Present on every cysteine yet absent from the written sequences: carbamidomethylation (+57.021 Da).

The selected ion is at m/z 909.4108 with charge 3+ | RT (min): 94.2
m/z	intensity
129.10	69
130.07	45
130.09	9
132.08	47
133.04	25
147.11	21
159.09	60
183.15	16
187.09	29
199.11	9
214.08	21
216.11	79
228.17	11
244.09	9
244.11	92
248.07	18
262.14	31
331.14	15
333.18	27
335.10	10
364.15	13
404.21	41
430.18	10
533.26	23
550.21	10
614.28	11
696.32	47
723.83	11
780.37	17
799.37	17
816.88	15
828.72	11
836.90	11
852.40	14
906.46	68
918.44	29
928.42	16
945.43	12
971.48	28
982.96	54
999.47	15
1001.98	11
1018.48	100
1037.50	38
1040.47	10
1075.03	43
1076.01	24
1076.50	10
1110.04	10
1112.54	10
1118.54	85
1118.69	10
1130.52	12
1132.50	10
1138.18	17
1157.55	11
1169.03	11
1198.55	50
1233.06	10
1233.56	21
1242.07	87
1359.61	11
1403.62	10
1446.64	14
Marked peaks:
147.11 y1 +K
262.14 y2 +D
333.18 y3 +A
404.21 y4 +A
533.26 y5 +E
696.32 y6 +Y
906.46 y8 +PI
1037.50 y9 +M
1403.62 y12 +HND
780.37 y13 2+ +R
836.90 y14 2+ +I
918.44 y15 2+ +Y
982.96 y16 2+ +E
1018.48 y17 2+ +A
1075.03 y18 2+ +L
1118.54 y19 2+ +S
1198.55 y20 2+ +C
799.37 y20 3+
1242.07 y21 2+ +S
244.11 b2 +GW
331.14 b3 +S
1233.06 b21 2+
129.10 y1-H2O
130.09 y1-NH3
1233.56 y21-NH3 2+
216.11 a2
248.07 internal-SC
335.10 internal-SCS
364.15 internal-AEY
133.04 imm. C(cam)
159.09 imm. W
Putative peptide: GWSCSLAEYIRHNDMPIYEAADK
Confidence: 90%
Mods: only the fixed ones
Mass error: -5.8 ppm
Share of listed intensity explained: 71%
Bond coverage: 18 of 22
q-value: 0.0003
Observed mass: 2725.211 Da
Cleavage: one end was not made by the enzyme
Residues whose order the peaks leave open: G1-W2, H12-D14, P16-I17

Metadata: Digestion of the proteins employed trypsin. Instrument used: Orbitrap Exploris 480. Fragmentation used: HCD.